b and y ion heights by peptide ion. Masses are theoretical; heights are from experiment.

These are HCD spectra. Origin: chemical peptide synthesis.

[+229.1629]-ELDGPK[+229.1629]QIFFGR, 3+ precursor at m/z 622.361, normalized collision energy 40
175.119,27 y1;
232.140,8 y2;
359.213,35 b1;
379.209,7 y3;
472.297,17 b2;
526.277,14 y4;
549.832,24 b6²⁺;
562.843,1 y7²⁺;
587.324,87 b3;
611.369,6 y8²⁺;
613.861,42 b7²⁺;
639.361,14 y5;
639.880,100 y9²⁺;
644.345,17 b4;
670.403,18 b8²⁺;
697.393,6 y10²⁺;
741.398,1 b5;
743.937,8 b9²⁺;
753.935,8 y11²⁺;
767.420,11 y6;
817.471,2 b10²⁺;
845.982,11 b11²⁺;
1221.731,2 y8;
1278.752,3 y9;
1393.779,2 y10

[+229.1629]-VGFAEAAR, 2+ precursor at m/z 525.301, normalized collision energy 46
175.119,100 y1;
246.156,9 y2;
259.140,4 y5²⁺;
317.193,40 y3;
329.239,22 b1;
361.185,1 y7²⁺;
386.260,30 b2;
446.236,6 y4;
517.273,8 y5;
533.328,61 b3;
604.366,53 b4;
664.341,4 y6;
721.363,22 y7;
733.408,53 b5;
804.445,10 b6

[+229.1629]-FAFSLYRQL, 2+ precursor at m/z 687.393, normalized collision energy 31
260.160,15 y2;
377.239,52 b1;
416.262,16 y3;
448.276,38 b2;
557.816,83 b7²⁺;
595.344,30 b3;
621.845,30 b8²⁺;
682.376,51 b4;
779.441,33 y6;
795.460,81 b5;
926.509,47 y7;
958.524,50 b6;
997.547,100 y8

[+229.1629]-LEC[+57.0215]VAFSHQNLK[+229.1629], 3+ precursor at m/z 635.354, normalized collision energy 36
343.254,13 b1;
376.276,89 y1;
434.764,31 y5²⁺;
472.297,19 b2;
478.280,6 y6²⁺;
489.360,36 y2;
587.300,14 b8²⁺;
603.403,93 y3;
632.328,47 b3;
651.329,27 b9²⁺;
708.351,18 b10²⁺;
731.461,64 y4;
764.893,12 b11²⁺;
802.433,100 b5;
868.520,14 y5;
949.501,48 b6;
955.552,13 y6;
1036.533,62 b7;
1102.621,5 y7;
1173.592,5 b8

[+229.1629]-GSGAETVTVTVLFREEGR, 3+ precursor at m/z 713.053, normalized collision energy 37
175.119,90 y1;
232.140,100 y2;
287.192,13 b1;
361.183,33 y3;
374.224,12 b2;
490.226,19 y4;
502.282,38 b4;
503.277,10 y8²⁺;
603.336,13 y10²⁺;
631.325,88 b5;
653.859,12 y11²⁺;
703.394,35 y12²⁺;
732.373,94 b6;
753.917,21 y13²⁺;
793.395,10 y6;
824.467,25 b14²⁺;
831.441,71 b7;
882.468,29 y16²⁺;
906.479,19 y7;
925.984,19 y17²⁺;
932.489,48 b8;
953.510,73 b16²⁺;
982.020,56 b17²⁺;
1005.548,13 y8;
1106.595,23 y9;
1132.605,19 b10

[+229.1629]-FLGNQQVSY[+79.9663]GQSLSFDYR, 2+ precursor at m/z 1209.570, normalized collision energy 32
175.119,13 y1;
338.182,100 y2;
377.239,28 b1;
453.209,6 y3;
490.323,17 b2;
547.344,7 b3;
600.278,4 y4;
661.387,10 b4;
687.310,9 y5;
789.446,9 b5;
800.394,3 y6;
887.426,5 y7;
917.504,13 b6;
1016.573,12 b7;
1072.506,5 y9;
1103.605,5 b8;
1315.535,1 y10;
1346.634,2 b9;
1402.568,6 y11;
1501.636,3 y12;
1531.714,2 b11;
1928.818,2 y16

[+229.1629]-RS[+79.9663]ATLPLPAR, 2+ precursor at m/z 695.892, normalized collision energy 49
175.119,100 y1;
246.156,3 y2;
343.209,28 y3;
386.271,22 b1;
456.293,9 y4;
553.346,21 y5;
666.430,7 y6;
767.477,3 y7;
838.515,9 y8

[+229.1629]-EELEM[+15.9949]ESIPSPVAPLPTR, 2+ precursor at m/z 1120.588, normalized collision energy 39
175.119,17 y1;
359.213,46 b1;
373.219,21 y3;
469.277,2 y9²⁺;
486.303,2 y4;
488.255,84 b2;
574.345,2 y11²⁺;
583.356,29 y5;
601.339,45 b3;
654.393,20 y6;
730.382,63 b4;
850.515,26 y8;
877.417,4 b5;
937.547,7 y9;
1034.599,100 y10;
1093.492,12 b7;
1147.683,15 y11;
1206.576,6 b8;
1234.715,30 y12;
1363.758,13 y13

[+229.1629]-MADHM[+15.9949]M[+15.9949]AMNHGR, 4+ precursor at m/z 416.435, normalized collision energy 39
175.119,39 y1;
185.103,29 y3²⁺;
232.140,74 y2;
242.125,7 y4²⁺;
278.123,2 y7³⁺;
307.645,5 y5²⁺;
342.670,50 b4²⁺;
343.164,21 y6²⁺;
361.211,16 b1;
369.199,33 y3;
416.188,28 b5²⁺;
432.248,16 b2;
483.242,32 y4;
489.706,7 b6²⁺;
490.199,4 y8²⁺;
547.275,100 b3;
614.283,15 y5;
684.334,9 b4;
685.320,15 y6

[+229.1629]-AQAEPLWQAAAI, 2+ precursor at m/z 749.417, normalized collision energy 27
132.102,2 y1;
203.139,8 y2;
274.176,3 y3;
345.213,3 y4;
429.266,2 b2;
473.272,5 y5;
500.303,3 b3;
629.346,53 b4;
726.398,3 b5;
839.482,100 b6;
1025.562,38 b7;
1153.620,10 b8;
1224.657,5 b9

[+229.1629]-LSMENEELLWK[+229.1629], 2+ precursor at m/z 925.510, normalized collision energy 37
343.254,70 b1;
376.276,98 y1;
430.286,50 b2;
561.327,23 b3;
562.355,100 y2;
675.439,46 y3;
690.369,40 b4;
788.523,26 y4;
804.412,26 b5;
933.455,39 b6;
1046.608,7 y6;
1062.497,81 b7;
1160.651,13 y7;
1175.582,58 b8;
1288.666,37 b9;
1289.694,33 y8;
1474.745,7 b10;
1507.766,13 y10

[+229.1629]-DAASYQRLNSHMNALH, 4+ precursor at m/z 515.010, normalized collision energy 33
156.077,100 y1;
269.161,10 y2;
340.198,4 y3;
345.197,6 b1;
361.674,6 y6²⁺;
405.190,1 y7²⁺;
416.234,11 b2;
454.241,14 y4;
487.271,11 b3;
491.586,17 b11³⁺;
495.246,1 y12³⁺;
511.267,14 b7²⁺;
535.266,7 b12³⁺;
567.809,4 b8²⁺;
573.281,65 b13³⁺;
574.303,23 b4;
585.281,21 y5;
596.960,42 b14³⁺;
624.830,24 b9²⁺;
634.654,6 b15³⁺;
660.833,3 y11²⁺;
668.346,55 b10²⁺;
736.876,25 b11²⁺;
737.367,23 b5;
742.365,1 y12²⁺;
785.881,1 y13²⁺;
802.396,3 b12²⁺;
859.418,1 b13²⁺;
894.936,3 b14²⁺